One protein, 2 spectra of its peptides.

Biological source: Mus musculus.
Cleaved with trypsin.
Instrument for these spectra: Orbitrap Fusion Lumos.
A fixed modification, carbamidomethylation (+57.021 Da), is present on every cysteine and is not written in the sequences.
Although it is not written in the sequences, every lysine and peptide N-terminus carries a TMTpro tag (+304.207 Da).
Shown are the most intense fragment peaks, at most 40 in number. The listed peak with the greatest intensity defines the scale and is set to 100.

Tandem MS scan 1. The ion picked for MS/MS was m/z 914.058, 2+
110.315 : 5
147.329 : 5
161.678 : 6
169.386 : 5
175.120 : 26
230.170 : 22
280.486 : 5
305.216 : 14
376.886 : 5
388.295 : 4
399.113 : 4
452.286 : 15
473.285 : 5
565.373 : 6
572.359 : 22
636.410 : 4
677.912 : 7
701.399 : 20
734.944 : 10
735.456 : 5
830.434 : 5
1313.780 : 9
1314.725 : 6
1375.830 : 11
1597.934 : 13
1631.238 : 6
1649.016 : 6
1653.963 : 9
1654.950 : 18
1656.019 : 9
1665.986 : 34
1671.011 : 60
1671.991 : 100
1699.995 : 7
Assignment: FLKEEVNIAR, high, 99%
Peak annotations:
* 175.120 = y1
* 305.216 = whole tag
* 452.286 = b1
* 473.285 = y4
* 565.373 = b2
* 572.359 = y5
* 677.912 = b6²⁺
* 701.399 = y6
* 734.944 = b7²⁺
* 830.434 = y7
* 1375.830 = y9

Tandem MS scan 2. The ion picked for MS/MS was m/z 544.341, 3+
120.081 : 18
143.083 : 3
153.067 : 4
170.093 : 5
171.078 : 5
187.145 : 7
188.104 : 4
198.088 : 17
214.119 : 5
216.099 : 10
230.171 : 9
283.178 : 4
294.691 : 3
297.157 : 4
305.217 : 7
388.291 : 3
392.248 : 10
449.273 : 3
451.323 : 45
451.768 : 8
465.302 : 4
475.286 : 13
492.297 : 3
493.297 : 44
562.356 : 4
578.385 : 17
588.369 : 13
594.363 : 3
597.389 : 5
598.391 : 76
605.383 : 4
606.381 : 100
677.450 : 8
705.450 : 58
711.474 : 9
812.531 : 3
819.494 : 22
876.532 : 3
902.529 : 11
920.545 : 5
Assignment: STLVNTLFK, high, 99%
Peak annotations:
* 120.081 = immonium F
* 188.104 = int(NT-CO)
* 198.088 = int(NT-H2O)
* 214.119 = int(VN)
* 216.099 = int(NT)
* 305.217 = whole tag
* 392.248 = b1
* 451.323 = y1
* 465.302 = a2
* 475.286 = b2-H2O
* 493.297 = b2
* 578.385 = a3
* 588.369 = b3-H2O
* 598.391 = y2
* 606.381 = b3
* 677.450 = a4
* 705.450 = b4
* 711.474 = y3
* 812.531 = y4
* 819.494 = b5
* 902.529 = b6-H2O
* 920.545 = b6

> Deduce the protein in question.
Neuronal-specific septin-3 (Septin3, Q9Z1S5).

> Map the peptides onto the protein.
STLVNTLFK (75-83), FLKEEVNIAR (153-162).

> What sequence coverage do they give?
5%, that is 19 of 350 residues.